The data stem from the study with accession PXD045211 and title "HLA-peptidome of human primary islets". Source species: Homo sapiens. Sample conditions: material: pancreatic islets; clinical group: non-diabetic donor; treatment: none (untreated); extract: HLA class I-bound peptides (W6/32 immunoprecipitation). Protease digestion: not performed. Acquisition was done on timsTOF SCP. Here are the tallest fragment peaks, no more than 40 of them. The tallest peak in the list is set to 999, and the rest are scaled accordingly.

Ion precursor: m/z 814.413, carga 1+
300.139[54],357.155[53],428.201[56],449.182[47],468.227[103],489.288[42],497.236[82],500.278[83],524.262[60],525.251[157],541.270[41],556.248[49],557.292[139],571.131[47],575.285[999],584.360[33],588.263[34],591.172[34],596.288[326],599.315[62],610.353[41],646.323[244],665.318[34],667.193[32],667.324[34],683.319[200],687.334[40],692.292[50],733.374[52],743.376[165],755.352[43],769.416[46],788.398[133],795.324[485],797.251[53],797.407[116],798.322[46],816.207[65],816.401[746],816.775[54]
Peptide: APAPMGASL - 99%
PTMs: none
Molecular formula: C35H59N9O11S
Monoisotopic mass: 813.4055 Da
Explained intensity: 44%
Backbone bonds with an ion: 7 of 8
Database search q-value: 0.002
Protein: Filamin-binding LIM protein 1 (FBLIM1, Q8WUP2)
Protein positions: 121-129
Observed mass: 813.406 Da
Stretches of unproven order: P4-M5
Identified fragments: int APM = 300.139, int APMG = 357.155, b5 = 468.227, b6 = 525.251, y6 = 575.285, b7 = 596.288, y7 = 646.323, b8 = 683.319, y8 = 743.376